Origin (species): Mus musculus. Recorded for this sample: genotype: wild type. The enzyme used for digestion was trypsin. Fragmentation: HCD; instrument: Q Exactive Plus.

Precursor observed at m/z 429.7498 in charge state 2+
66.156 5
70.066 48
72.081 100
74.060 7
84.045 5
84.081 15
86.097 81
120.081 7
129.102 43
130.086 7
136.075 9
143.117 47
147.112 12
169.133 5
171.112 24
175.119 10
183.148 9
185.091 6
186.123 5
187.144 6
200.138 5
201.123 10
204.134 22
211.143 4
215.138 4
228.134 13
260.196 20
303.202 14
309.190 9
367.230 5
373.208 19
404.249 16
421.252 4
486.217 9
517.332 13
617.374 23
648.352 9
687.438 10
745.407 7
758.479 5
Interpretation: IPSVSDLK
Probability correct: 0.95
Modified residues: none
Calculated mass: 857.4858 Da
Precursor mass error: -0.9 ppm
Bond coverage: 4 of 7
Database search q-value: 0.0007
Protein match: Elongation factor G, mitochondrial (Gfm1, Q8K0D5)
Position in protein: 274-281
Assignments: {"70.066": "imm. P", "72.081": "imm. V", "84.081": "imm. K-NH3", "86.097": "imm. L/I", "129.102": "y1-H2O", "130.086": "y1-NH3", "147.112": "y1", "183.148": "a2", "185.091": "int. PS", "211.143": "b2", "260.196": "y2", "373.208": "y7^2", "486.217": "int. PSVSD", "648.352": "y6", "745.407": "y7"}